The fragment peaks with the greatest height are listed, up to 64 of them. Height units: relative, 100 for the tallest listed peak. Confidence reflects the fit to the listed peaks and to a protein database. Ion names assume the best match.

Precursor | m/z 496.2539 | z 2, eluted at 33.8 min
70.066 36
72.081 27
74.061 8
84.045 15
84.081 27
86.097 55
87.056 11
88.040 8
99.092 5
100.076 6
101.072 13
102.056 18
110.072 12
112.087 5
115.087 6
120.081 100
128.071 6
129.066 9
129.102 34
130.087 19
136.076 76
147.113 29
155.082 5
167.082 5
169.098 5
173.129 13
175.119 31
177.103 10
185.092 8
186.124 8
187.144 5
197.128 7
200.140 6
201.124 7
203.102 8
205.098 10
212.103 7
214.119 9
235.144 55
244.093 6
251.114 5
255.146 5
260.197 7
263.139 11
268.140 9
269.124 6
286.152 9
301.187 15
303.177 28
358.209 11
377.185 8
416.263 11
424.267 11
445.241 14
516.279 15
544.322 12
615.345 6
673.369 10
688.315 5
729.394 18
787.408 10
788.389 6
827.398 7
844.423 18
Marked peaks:
ion	m/z
y1	175.119
y2	303.177
y3	416.263
y4	544.322
y5	673.369
y6	787.408
y7	844.423
b2	205.098
y2-NH3	286.152
y7-NH3	827.398
a2	177.103
imm E-H2O	84.045
imm L/I	86.097
imm N	87.056
imm Q	101.072
imm E	102.056
imm R-NH3	112.087
imm F	120.081
Call: FGNEQIQR
Estimated confidence: secure
Mods: none
Formula: C42H66N14O14
Monoisotopic mass: 990.4883 Da
Mass error: +5.0 ppm
Bonds covered: 7 of 7
Protein match: Rootletin-like coiled-coil domain-containing protein (lfi-1, A0A5E4LWV7)
Position in protein: 1529-1536
Precursor neutral mass: 990.493 Da
Order not fixed by the main ion series: none
Probably co-isolated: YVNVASGPGK [z=2] - y1 147.113, b2 263.139, y3 301.187, y4 358.209, b3 377.185, y5 445.241, y6 516.279, y7 615.345, y8 729.394

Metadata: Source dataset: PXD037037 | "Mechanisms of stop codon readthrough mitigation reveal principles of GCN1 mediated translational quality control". Organisms in this study: Caenorhabditis elegans and Homo sapiens. Protease: trypsin. Fragmentation by HCD; spectra measured on Q Exactive HF.